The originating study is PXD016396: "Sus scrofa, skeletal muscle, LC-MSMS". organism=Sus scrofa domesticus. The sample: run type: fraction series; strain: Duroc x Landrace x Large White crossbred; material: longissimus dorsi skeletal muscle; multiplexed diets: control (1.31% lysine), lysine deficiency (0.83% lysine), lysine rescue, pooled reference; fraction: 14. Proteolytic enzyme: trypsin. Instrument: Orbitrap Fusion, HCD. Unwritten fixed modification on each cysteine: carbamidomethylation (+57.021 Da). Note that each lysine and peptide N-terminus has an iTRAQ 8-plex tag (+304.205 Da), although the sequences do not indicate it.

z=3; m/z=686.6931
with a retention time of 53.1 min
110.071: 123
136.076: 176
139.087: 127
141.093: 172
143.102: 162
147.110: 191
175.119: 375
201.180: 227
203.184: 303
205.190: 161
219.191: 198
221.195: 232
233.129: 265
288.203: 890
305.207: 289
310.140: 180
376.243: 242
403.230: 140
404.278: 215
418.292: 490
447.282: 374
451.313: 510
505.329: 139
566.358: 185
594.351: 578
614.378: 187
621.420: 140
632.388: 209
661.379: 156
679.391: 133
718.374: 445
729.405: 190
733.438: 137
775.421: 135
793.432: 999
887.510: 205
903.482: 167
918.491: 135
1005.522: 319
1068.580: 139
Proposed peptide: ISSSNPYSTVTVDDIR
Estimated confidence: confident
Next best: none in contention
Modifications: only the fixed ones
Mass error: -0.4 ppm
Matched intensity: 38%
Backbone bonds with an ion: 9 of 15
Observed mass: 2057.057 Da
Order taken from the database: I1-S2, P6-Y7, T9-V10, T11-D13
Fragment annotation:
immonium Y 136.076
y1 175.119
y2 288.203
y3 403.230
b2 505.329
b4-H2O 661.379
b4 679.391
y6 718.374
b5-H2O 775.421
b5 793.432
y8 918.491
y9 1005.522